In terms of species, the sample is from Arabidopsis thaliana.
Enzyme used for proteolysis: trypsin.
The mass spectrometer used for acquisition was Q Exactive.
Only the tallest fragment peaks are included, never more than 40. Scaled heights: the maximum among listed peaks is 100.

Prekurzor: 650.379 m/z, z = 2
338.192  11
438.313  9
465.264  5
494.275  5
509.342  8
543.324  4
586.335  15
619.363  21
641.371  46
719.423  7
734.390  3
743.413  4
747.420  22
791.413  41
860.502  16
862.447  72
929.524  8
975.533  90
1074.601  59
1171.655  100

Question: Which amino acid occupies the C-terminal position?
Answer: The residue is arginine (R).

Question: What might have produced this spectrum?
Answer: KPVIAGDTLVMR
Match confidence: 99%
Other contenders: none

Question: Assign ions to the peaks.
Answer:
438.313  b4+
509.342  b5+
586.335  y11++
619.363  y5+
641.371  precursor-H2O++
734.390  y6+
791.413  y7+
862.447  y8+
975.533  y9+
1074.601  y10+
1171.655  y11+

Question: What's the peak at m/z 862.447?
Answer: m/z 862.447 represents y8+, namely the last 8 residues (AGDTLVMR), charge 1+.

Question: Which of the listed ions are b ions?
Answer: b4 and b5.